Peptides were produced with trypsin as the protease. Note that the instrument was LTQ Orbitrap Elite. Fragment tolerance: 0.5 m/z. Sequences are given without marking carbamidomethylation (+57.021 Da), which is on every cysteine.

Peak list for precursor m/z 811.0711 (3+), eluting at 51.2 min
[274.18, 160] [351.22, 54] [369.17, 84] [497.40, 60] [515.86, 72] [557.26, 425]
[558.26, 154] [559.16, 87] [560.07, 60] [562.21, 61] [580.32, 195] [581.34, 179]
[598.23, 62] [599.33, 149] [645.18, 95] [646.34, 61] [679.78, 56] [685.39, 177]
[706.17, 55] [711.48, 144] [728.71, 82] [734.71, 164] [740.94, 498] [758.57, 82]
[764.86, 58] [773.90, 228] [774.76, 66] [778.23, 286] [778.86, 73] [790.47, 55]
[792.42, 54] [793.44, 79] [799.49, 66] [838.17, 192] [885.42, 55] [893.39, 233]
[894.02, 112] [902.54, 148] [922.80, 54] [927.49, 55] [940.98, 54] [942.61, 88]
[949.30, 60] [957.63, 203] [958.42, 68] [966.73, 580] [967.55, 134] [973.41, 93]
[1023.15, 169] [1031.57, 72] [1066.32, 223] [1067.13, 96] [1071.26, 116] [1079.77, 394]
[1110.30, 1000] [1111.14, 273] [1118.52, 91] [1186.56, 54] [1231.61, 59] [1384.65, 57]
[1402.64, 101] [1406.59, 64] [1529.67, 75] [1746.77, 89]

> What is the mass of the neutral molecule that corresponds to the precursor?
The calculation (m/z − 1.00728) × 3 returns 2430.191 Da.

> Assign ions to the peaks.
y2 274.18, b4-H2O 369.17, y13 3+ 497.40, y9 2+ 515.86, y5 557.26, y5 isotope 558.26, y6 685.39, y19 3+ 711.48, y14-H2O 2+ 764.86, y14 2+ 773.90, y21 3+ 778.23, y15 2+ 838.17, b8 885.42, y16-NH3 2+ or y16-H2O 2+ 893.39, b9 942.61, b18-H2O 2+ or y17-H2O 2+ 957.63, y17 2+ or b18 2+ 966.73, y18 2+ 1023.15, y19 2+ 1066.32, b20 2+ 1079.77, y20 2+ 1110.30, b13-NH3 1384.65, y14-NH3 1529.67, b16 1746.77

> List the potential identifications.
VLSSIEQKGNEESSEEKGPEVR
Confidence in the match: near certain, 99%

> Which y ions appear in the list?
y2, y5, y6, y9, y13, y14, y15, y18, y19, y20 and y21.

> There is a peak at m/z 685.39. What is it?
Assignment for m/z 685.39: y6, i.e. the last 6 residues (KGPEVR), charge 1+.

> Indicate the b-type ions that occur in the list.
b8, b9, b16 and b20.